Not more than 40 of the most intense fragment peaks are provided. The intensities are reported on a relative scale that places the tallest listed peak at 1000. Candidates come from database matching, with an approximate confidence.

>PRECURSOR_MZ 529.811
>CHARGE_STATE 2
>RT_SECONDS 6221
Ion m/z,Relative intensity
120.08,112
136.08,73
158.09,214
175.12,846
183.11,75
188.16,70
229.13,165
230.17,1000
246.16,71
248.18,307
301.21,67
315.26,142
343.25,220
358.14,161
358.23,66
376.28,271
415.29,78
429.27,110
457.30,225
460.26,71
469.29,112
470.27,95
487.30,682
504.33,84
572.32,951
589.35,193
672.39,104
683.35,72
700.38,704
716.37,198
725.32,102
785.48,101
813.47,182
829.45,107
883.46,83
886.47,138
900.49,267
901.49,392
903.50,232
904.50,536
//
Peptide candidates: {"(+229.16)-INDQLAR": 0.99}
PTMs: a TMT 6/10/11-plex tag on the N-terminus
Molecular formula: C42[13C]4H80N13[15N]O14
Intensity explained: 65%
Bond coverage: 6 of 6
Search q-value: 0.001
Species: Homo sapiens
Precursor neutral mass: 1057.607 Da
Peak annotations: 175.12 y1, 246.16 y2, 487.30 y4, 716.37 y6, 343.25 b1, 457.30 b2, 572.32 b3, 700.38 b4, 813.47 b5, 158.09 y1-NH3, 229.13 y2-NH3, 469.29 y4-H2O, 470.27 y4-NH3, 683.35 b4-NH3, 315.26 a1, 672.39 a4, 785.48 a5, 358.14 int. NDQ, 230.17 intact tag

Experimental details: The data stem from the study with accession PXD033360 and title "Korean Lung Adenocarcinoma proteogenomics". The analysed material came from Homo sapiens. Sample details: material: lung tissue; clinical group: never-smoker lung adenocarcinoma without EGFR or ALK alteration; extract: tryptic peptides, high-pH reversed-phase fraction, global proteome; fraction: 11. Proteins were cut into peptides with trypsin. The fragmentation method was HCD, and the measurements were made on Q Exactive.